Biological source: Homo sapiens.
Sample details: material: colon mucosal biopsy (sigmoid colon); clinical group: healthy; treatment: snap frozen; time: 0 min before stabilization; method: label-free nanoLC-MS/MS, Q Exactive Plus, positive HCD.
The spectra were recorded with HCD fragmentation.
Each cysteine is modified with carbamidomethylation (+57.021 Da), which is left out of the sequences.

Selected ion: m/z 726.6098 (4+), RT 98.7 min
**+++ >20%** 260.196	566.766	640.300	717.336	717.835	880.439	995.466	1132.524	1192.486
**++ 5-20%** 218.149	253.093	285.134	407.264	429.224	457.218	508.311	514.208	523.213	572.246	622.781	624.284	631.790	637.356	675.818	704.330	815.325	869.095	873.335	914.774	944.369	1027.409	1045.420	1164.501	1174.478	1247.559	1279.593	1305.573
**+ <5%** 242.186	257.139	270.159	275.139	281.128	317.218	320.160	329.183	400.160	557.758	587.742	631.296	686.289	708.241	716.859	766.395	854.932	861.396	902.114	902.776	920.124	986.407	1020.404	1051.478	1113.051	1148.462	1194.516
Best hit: PRLVRPEVDVMCTAFHDNEETFLK (prob. 90%)
Modifications: only the fixed ones; Molecular formula: C127H199N35O39S2; Monoisotopic mass: 2902.4106 Da; Intensity explained: 65%; Backbone bonds with an ion: 10 of 23; Source protein: Albumin (ALB, P02768); Neutral mass: 2902.410 Da
Assignments:
566.766	y9^2
640.300	y10^2
995.466	y8
1132.524	y9
260.196	y2
717.835	y12-NH3^2
717.336	y12-H2O^2
880.439	y7
675.818	y11^2
457.218	TAFH internal
508.311	y4
1279.593	y10
285.134	FH internal
407.264	y3
637.356	y5
253.093	HD internal
631.790	y10-NH3^2
257.139	FH-CO internal
320.160	TAF internal
766.395	y6
631.296	y10-H2O^2
400.160	FHD internal
242.186	y2-H2O
557.758	y9-H2O^2